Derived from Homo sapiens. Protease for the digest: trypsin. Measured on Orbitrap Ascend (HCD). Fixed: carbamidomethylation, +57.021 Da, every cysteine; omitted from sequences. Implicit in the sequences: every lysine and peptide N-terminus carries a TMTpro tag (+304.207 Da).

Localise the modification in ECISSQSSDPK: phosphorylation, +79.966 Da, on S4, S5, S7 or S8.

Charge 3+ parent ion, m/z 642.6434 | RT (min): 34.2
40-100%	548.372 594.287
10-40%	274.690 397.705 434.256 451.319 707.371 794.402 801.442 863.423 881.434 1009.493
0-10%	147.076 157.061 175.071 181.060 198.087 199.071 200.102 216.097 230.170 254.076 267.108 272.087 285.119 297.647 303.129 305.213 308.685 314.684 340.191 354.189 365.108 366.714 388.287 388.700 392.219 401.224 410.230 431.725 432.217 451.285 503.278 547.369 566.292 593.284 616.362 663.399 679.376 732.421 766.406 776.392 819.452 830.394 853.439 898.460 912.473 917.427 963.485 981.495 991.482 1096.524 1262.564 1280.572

The site that agrees with y4 at 830.394 and b7 at 1096.524 is S8 and not S7. S8, not S5, is consistent with y4 at 830.394, b5 at 881.434 and b6 at 1009.493. What is seen for b4 at 794.402, b5 at 881.434 and b6 at 1009.493 fits S8 and does not fit S4. The modification is located at S8, i.e. ECISSQSS[Phospho]DPK.

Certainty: high, 99%
Marked peaks: y1 at 451.319, y2 at 548.372, y2²⁺ at 274.690, y3 at 663.399, y4 at 830.394, y5 at 917.427, b1 at 434.256, b2 at 594.287, b3 at 707.371, b4 at 794.402, b5 at 881.434, b6 at 1009.493, b7 at 1096.524, y4-H3PO4 at 732.421, y4-H3PO4²⁺ at 366.714, y5-H3PO4 at 819.452, y5-H3PO4²⁺ at 410.230, b4-H2O at 776.392, b5-H2O at 863.423, b6-H2O at 991.482, b9-H3PO4 at 1280.572, a2 at 566.292, a3 at 679.376, a4 at 766.406, a5 at 853.439, a6 at 981.495, int SS-CO at 147.076, int SS-H2O at 157.061, int SS at 175.071, int SQ-H2O at 198.087, int SQ at 216.097, int SSQ-H2O at 285.119, int SSQ at 303.129, tag ion at 305.213